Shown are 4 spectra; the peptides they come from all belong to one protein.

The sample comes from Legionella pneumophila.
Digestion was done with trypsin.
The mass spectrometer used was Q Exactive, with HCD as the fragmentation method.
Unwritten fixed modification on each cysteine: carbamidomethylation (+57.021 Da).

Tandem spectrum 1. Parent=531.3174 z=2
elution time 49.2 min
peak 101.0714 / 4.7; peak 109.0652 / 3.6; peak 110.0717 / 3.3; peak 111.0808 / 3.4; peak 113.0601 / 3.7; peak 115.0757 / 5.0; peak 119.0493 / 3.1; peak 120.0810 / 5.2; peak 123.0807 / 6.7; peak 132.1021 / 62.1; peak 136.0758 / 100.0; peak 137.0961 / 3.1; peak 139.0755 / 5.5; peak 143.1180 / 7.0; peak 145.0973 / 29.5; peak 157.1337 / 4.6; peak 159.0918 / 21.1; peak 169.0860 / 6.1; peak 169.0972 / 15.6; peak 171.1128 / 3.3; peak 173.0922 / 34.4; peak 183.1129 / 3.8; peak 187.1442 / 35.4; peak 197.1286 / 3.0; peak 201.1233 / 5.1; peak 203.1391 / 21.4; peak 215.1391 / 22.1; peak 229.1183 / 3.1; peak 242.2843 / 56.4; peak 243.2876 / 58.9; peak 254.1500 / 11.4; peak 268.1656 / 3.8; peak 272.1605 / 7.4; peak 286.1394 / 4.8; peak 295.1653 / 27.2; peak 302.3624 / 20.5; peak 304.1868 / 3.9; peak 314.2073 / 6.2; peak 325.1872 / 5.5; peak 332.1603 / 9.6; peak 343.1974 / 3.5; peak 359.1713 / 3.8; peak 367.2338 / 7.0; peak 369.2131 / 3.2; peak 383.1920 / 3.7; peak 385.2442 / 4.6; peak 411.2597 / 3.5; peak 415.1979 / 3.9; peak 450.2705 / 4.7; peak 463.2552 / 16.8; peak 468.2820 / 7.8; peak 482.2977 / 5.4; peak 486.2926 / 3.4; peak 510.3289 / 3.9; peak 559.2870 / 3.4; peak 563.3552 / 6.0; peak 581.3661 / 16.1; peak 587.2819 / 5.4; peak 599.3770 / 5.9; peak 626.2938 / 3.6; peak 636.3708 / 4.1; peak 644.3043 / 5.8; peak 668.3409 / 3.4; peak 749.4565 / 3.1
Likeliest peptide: TLVATLPAYL (high)
Assignments: 132.1021 = y1; 136.0758 = immonium Y; 143.1180 = internal-VA-CO; 145.0973 = internal-AT-CO; 169.0972 = internal-PA; 171.1128 = internal-VA; 173.0922 = internal-AT; 187.1442 = a2; 197.1286 = b2-H2O; 215.1391 = b2; 254.1500 = internal-VAT-H2O; 272.1605 = internal-VAT; 295.1653 = y2; 314.2073 = b3; 332.1603 = internal-PAY; 367.2338 = b4-H2O; 385.2442 = b4; 463.2552 = y4; 468.2820 = b5-H2O; 486.2926 = b5; 581.3661 = b6-H2O; 599.3770 = b6; 749.4565 = b8-H2O

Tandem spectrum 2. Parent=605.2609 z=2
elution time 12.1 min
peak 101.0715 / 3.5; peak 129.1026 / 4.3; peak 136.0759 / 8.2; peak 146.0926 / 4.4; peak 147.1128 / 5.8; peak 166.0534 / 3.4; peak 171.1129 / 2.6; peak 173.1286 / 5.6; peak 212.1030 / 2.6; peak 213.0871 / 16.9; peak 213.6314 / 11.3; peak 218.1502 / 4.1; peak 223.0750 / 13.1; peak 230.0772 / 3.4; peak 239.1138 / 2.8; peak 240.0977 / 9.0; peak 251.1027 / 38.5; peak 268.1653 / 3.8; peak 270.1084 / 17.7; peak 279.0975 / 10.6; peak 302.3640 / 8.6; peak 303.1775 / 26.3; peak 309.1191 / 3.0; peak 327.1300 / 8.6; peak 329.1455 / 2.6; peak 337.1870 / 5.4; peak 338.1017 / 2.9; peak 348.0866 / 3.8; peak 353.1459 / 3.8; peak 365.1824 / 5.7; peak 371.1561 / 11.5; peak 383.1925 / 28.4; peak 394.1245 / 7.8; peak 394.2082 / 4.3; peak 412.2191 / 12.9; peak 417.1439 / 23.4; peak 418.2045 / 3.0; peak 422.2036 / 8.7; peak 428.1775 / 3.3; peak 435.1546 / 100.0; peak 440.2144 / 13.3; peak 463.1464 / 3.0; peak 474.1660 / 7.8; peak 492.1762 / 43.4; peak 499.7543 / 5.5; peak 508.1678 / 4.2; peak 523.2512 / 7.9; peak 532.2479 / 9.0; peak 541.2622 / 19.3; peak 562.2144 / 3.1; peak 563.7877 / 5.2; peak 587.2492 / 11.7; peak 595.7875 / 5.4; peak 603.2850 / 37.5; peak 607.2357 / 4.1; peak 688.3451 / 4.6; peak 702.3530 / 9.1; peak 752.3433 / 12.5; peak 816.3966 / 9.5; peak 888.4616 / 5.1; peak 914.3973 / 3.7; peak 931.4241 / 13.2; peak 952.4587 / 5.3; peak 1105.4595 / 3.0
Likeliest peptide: DYDNVANDQR (high)
Assignments: 101.0715 = immonium Q; 136.0759 = immonium Y; 251.1027 = a2; 279.0975 = b2; 303.1775 = y2; 329.1455 = internal-DNV; 394.1245 = b3; 418.2045 = y3; 508.1678 = b4; 532.2479 = y4; 603.2850 = y5; 607.2357 = b5; 702.3530 = y6; 816.3966 = y7; 914.3973 = y8-NH3; 931.4241 = y8

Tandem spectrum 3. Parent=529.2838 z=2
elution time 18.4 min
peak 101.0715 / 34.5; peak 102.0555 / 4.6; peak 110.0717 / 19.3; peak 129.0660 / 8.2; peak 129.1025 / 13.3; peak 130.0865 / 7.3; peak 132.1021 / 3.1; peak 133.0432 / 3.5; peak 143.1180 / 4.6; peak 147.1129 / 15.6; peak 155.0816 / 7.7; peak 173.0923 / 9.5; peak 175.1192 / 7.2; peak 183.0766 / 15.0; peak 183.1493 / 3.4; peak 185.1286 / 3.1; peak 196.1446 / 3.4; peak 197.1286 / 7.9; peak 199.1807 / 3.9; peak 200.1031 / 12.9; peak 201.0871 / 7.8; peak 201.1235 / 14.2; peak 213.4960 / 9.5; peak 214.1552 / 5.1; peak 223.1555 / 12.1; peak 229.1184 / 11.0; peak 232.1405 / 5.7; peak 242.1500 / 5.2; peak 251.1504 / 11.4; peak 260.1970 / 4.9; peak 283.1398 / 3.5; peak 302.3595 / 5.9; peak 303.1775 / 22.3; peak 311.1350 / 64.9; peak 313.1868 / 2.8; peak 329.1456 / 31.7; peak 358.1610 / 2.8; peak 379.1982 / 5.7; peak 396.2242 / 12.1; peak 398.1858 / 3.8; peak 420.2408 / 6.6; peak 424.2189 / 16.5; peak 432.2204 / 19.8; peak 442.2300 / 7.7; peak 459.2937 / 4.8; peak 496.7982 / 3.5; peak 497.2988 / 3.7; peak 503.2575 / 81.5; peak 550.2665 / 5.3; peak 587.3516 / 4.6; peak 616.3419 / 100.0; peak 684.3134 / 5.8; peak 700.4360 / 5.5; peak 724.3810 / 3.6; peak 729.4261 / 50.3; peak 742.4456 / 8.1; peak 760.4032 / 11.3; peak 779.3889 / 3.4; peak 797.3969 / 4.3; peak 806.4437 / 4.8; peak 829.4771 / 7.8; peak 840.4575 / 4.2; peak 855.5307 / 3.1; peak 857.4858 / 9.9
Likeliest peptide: EAQIIAEAGR (high)
Assignments: 101.0715 = immonium Q; 102.0555 = a1; 129.0660 = internal-AG; 173.0923 = a2; 175.1192 = y1; 183.0766 = b2-H2O; 185.1286 = internal-IA; 200.1031 = internal-AQ; 201.0871 = b2; 214.1552 = internal-QI-CO; 232.1405 = y2; 242.1500 = internal-QI; 303.1775 = y3; 311.1350 = b3-H2O; 313.1868 = internal-AQI; 329.1456 = b3; 420.2408 = y8-H2O^2; 424.2189 = b4-H2O; 432.2204 = y4; 442.2300 = b4; 503.2575 = y5; 616.3419 = y6; 729.4261 = y7; 840.4575 = y8-NH3; 857.4858 = y8

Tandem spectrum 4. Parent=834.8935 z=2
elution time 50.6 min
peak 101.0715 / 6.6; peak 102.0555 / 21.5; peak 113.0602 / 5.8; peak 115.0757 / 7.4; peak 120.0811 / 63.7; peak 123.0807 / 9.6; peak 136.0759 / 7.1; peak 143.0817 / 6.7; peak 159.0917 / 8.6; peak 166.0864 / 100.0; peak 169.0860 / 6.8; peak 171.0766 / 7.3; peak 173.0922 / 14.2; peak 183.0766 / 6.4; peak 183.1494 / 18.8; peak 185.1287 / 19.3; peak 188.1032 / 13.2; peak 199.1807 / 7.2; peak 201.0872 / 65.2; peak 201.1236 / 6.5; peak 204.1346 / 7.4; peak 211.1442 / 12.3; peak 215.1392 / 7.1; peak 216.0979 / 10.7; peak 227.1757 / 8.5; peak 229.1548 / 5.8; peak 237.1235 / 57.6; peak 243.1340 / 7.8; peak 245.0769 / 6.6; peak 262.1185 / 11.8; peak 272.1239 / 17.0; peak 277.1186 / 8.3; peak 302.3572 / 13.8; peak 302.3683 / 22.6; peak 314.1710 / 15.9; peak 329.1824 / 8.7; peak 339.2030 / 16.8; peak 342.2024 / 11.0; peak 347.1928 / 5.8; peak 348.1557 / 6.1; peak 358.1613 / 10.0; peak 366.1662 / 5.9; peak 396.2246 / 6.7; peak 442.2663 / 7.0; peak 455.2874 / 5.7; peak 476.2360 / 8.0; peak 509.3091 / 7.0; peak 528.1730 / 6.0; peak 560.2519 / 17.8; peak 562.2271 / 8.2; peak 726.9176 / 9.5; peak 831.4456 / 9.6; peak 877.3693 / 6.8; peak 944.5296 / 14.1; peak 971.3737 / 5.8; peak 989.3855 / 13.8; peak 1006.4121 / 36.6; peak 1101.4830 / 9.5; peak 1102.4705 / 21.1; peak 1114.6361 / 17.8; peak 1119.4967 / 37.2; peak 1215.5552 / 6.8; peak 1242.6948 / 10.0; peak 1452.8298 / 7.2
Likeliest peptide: FNNGESLDELLAEAF (high)
Assignments: 102.0555 = immonium E; 120.0811 = immonium F; 166.0864 = y1; 173.0922 = internal-AE-CO; 183.0766 = internal-AE-H2O; 185.1287 = internal-LA; 199.1807 = internal-LL-CO; 201.0872 = internal-AE; 201.1236 = internal-SL; 215.1392 = internal-EL-CO; 227.1757 = internal-LL; 237.1235 = y2; 243.1340 = internal-EL; 245.0769 = internal-DE; 262.1185 = b2; 272.1239 = internal-AEA; 314.1710 = internal-LAE; 348.1557 = y3-H2O; 358.1613 = internal-LDE; 366.1662 = y3; 562.2271 = b5; 877.3693 = b8; 989.3855 = b9-NH3; 1006.4121 = b9; 1101.4830 = b10-H2O; 1102.4705 = b10-NH3; 1119.4967 = b10; 1215.5552 = b11-NH3

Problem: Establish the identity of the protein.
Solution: Protein translocase subunit SecA (secA, Q5ZVH7).

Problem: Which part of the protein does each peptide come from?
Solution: FNNGESLDELLAEAF (54-68), TLVATLPAYL (109-118), EAQIIAEAGR (482-491), DYDNVANDQR (643-652).

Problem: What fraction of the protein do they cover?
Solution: Coverage: 45 of 896 residues, 5%.